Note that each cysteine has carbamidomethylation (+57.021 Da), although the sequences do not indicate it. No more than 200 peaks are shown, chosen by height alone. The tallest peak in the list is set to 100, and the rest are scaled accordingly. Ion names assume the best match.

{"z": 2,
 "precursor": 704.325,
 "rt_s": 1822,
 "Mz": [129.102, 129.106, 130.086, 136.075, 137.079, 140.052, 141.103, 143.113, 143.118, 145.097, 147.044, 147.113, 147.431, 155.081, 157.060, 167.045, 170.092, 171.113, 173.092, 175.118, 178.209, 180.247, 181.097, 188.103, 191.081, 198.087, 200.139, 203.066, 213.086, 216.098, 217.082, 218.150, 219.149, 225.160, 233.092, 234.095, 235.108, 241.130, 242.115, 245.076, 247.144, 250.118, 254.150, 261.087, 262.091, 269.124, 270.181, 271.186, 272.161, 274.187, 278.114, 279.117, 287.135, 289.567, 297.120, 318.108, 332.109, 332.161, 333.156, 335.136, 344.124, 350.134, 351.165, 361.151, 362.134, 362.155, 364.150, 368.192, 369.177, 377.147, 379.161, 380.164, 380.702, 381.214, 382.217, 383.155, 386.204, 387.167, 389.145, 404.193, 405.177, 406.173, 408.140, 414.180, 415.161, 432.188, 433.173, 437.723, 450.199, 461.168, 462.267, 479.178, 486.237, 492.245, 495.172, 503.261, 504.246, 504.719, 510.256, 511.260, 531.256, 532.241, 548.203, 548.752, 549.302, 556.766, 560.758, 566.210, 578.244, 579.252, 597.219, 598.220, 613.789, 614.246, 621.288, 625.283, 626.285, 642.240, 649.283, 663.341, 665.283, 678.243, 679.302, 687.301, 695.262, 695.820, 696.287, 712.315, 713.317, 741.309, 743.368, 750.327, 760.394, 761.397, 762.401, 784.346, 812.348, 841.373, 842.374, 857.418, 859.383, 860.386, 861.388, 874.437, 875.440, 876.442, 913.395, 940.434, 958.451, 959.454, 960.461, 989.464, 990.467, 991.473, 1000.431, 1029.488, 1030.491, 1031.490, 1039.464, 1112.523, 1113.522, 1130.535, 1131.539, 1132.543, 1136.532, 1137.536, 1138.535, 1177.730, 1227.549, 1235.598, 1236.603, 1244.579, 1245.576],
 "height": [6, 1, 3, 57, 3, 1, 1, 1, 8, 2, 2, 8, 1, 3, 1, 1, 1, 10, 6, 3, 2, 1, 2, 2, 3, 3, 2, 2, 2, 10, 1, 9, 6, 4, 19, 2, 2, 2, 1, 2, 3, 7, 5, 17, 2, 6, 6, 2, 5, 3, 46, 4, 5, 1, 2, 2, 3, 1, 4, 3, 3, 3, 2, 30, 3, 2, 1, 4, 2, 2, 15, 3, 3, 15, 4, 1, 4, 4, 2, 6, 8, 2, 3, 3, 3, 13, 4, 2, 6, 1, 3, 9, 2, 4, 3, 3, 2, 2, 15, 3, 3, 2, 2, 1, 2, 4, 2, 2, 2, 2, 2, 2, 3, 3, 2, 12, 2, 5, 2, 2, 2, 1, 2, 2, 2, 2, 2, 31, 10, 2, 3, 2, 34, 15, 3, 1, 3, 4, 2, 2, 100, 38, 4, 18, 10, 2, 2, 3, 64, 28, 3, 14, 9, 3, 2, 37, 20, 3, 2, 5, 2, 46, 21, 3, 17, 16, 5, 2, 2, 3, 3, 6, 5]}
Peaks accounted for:
129.10,y1-H2O
130.09,y1-NH3
136.08,imm(Y)
137.08,imm(Y) 13C
145.10,internal-TA-CO
147.11,y1
155.08,internal-TA-H2O
173.09,internal-TA
188.10,internal-NT-CO
198.09,internal-NT-H2O
200.14,y2-H2O
203.07,internal-SD
216.10,internal-NT
217.08,internal-DE-CO
218.15,y2
219.15,internal-VF-CO
235.11,internal-FS
245.08,internal-DE
247.14,internal-VF
250.12,a2
254.15,internal-TAV-H2O
261.09,b2-NH3
262.09,b2-NH3 13C
269.12,internal-NTA-H2O
272.16,internal-TAV
278.11,b2
279.12,b2 13C
287.14,internal-NTA
332.11,internal-SDE
350.13,internal-FSD
351.17,a3
361.15,b3-H2O
362.13,b3-NH3
362.16,b3-H2O 13C
364.15,internal-EYA
379.16,b3
380.16,b3 13C
381.21,y3
382.22,y3 13C
386.20,internal-NTAV
408.14,internal-DEY
432.19,b4-H2O
433.17,b4-NH3
450.20,b4
479.18,internal-FSDE
492.25,y4-H2O
495.17,internal-SDEY
510.26,y4
511.26,y4 13C
531.26,b5-H2O
532.24,b5-NH3
556.77,y10-H2O 2+
613.79,y11-H2O 2+
625.28,y5
626.29,y5 13C
679.30,b6-NH3
712.32,y6
713.32,y6 13C
841.37,y7-H2O
842.37,y7-H2O 13C
859.38,y7
860.39,y7 13C
861.39,y7 13C2
940.43,y8-H2O
958.45,y8
959.45,y8 13C
960.46,y8 13C2
1029.49,y9
1030.49,y9 13C
1031.49,y9 13C2
1112.52,y10-H2O
1113.52,y10-H2O 13C
1130.54,y10
1131.54,y10 13C
1132.54,y10 13C2
1227.55,y11-NH3
1244.58,y11
1245.58,y11 13C
Peptide call: YNTAVFSDEYAK
Estimated confidence: confident
Modifications: none
Bonds covered: 11 of 11
Taxon: Flavobacterium johnsoniae
Stretches of unproven order: none
Looks chimeric with: GLVFDNPNSSTVR/2 at m/z 703.36, with b2 171.11, y1 175.12, b3 270.18, y2 274.19, y4 462.27, y5 549.30, y6 663.34, b7 743.37, y7 760.39, b8 857.42, y8 874.44, y9 989.46, y10 1136.53, y11 1235.60

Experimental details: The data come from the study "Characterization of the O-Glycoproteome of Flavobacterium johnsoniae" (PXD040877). The sample originates from Flavobacterium johnsoniae UW101. The proteins underwent trypsin digestion. Data acquired on Orbitrap Fusion Lumos.